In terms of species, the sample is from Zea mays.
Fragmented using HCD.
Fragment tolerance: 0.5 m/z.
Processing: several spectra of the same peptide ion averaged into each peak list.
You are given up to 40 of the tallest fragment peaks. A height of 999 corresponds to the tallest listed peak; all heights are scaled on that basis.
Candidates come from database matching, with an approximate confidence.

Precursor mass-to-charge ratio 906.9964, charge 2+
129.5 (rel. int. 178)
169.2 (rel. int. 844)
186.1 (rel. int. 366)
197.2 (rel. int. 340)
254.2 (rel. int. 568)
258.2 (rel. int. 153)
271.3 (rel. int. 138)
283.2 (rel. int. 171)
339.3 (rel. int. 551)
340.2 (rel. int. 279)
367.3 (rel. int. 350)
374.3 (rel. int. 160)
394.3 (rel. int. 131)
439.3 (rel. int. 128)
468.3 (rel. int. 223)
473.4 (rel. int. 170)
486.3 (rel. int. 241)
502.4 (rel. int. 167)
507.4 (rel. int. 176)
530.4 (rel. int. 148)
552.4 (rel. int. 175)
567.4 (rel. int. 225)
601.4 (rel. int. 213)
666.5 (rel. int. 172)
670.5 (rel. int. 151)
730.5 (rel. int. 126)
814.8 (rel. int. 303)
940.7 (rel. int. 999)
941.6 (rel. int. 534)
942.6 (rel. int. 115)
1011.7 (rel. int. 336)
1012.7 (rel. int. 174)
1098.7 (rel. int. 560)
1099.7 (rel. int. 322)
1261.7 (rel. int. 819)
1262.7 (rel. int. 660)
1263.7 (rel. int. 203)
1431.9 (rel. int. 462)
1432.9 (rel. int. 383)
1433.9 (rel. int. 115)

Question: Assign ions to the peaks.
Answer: {"y3": 374.3, "y4": 473.4, "y5": 601.4, "y6": 730.5, "y8": 940.7, "y9": 1011.7, "y10": 1098.7, "y11": 1261.7, "y13": 1431.9, "y15++": 814.8, "b2": 186.1, "b3": 283.2, "b5": 439.3, "b6": 552.4, "y2-NH3": 258.2, "b2-NH3": 169.2, "y8 iso1": 941.6, "y9 iso1": 1012.7, "y10 iso1": 1099.7, "y11 iso1": 1262.7, "y13 iso1": 1432.9}

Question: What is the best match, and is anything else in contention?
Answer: GQPVGIYSAPLEQVVQK (prob. 99%)

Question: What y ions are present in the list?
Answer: y3, y4, y5, y6, y8, y9, y10, y11, y13 and y15.

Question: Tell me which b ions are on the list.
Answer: b2, b3, b5 and b6.